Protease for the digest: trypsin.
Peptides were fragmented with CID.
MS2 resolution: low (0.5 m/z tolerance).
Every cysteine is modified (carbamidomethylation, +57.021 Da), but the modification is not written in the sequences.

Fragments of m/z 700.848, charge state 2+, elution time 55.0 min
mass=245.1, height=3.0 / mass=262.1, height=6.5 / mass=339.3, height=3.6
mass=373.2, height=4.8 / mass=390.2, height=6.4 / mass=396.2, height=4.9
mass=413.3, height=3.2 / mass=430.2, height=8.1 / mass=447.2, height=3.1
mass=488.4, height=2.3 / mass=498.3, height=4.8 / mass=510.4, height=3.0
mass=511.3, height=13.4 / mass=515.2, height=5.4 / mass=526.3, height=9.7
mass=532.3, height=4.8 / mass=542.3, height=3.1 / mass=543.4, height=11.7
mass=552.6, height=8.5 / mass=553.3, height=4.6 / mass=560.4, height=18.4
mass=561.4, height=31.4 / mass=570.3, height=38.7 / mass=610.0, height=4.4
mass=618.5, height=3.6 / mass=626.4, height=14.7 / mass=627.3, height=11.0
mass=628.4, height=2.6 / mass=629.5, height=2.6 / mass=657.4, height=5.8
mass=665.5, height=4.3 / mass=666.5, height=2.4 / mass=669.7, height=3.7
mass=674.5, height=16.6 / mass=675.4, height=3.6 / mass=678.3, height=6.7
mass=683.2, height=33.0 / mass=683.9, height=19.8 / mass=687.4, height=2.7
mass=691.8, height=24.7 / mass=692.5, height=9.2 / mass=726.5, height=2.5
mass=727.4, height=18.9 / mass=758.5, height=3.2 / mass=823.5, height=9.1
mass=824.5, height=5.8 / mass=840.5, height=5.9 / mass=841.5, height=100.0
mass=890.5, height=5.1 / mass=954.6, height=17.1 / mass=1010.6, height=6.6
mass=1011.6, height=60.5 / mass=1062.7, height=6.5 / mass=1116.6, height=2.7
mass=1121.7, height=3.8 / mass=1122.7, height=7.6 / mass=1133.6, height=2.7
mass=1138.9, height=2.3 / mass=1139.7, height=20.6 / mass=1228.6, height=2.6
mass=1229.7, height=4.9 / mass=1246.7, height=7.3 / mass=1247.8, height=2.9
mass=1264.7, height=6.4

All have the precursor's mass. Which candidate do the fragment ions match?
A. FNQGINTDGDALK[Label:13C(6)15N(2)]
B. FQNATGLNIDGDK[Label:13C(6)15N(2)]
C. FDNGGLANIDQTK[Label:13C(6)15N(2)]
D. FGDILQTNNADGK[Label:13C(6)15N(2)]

A

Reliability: 99%
Interpreted peaks: {"b2-NH3": 245.1, "b2": 262.1, "y3": 339.3, "b3-NH3": 373.2, "b3": 390.2, "b4-NH3": 430.2, "b4": 447.2, "y5": 511.3, "a5": 532.3, "b5-H2O": 542.3, "b5-NH3": 543.4, "b5": 560.4, "y11-H2O^2": 561.4, "y11^2": 570.3, "y6": 626.4, "b6-NH3": 657.4, "b6": 674.5, "b6+i": 675.4, "p-H2O^2": 691.8, "y7": 727.4, "y8-H2O": 823.5, "y8": 841.5, "b8": 890.5, "y9": 954.6, "y10": 1011.6, "b11-NH3": 1116.6, "y11-H2O": 1121.7, "y11-NH3": 1122.7, "b11": 1133.6, "y11": 1139.7, "b12-H2O": 1228.6, "b12-NH3": 1229.7, "b12": 1246.7, "b12+i": 1247.8}